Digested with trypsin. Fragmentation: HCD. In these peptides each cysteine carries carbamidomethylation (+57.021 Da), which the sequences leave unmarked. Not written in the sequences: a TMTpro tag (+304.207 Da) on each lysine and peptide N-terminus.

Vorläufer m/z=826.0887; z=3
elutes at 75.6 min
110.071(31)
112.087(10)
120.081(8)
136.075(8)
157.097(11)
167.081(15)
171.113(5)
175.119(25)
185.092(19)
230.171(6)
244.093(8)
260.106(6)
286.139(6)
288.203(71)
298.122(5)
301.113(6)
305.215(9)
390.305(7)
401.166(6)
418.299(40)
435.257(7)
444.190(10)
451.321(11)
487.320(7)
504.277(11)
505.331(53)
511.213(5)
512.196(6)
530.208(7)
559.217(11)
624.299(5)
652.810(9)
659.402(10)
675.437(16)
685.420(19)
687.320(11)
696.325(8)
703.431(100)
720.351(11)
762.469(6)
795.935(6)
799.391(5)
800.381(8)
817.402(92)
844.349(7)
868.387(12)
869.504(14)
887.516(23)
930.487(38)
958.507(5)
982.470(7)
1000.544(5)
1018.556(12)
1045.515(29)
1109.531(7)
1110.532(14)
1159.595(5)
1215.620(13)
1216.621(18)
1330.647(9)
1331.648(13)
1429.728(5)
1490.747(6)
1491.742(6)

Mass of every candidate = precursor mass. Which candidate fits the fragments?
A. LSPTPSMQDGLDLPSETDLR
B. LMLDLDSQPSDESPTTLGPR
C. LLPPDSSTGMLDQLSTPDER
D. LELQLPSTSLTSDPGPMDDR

Chosen: A (LSPTPSMQDGLDLPSETDLR).

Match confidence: secure
Peak labels:
* 175.119 = y1
* 288.203 = y2
* 504.277 = y4
* 720.351 = y6
* 817.402 = y7
* 930.487 = y8
* 1045.515 = y9
* 1215.620 = y11
* 1330.647 = y12
* 418.299 = b1
* 505.331 = b2
* 703.431 = b4
* 887.516 = b6
* 1018.556 = b7
* 799.391 = y7-H2O
* 800.381 = y7-NH3
* 487.320 = b2-H2O
* 685.420 = b4-H2O
* 869.504 = b6-H2O
* 1000.544 = b7-H2O
* 390.305 = a1
* 675.437 = a4
* 157.097 = SP-CO internal
* 167.081 = SP-H2O internal
* 171.113 = GL internal
* 185.092 = SP internal
* 244.093 = QD internal
* 260.106 = MQ internal
* 286.139 = SPT internal
* 301.113 = QDG internal
* 401.166 = DGLD internal
* 444.190 = PSMQ internal
* 530.208 = PSETD internal
* 559.217 = PSMQD internal
* 112.087 = immonium R-NH3
* 305.215 = tag ion
* 1216.621 = y11 iso1
* 1331.648 = y12 iso1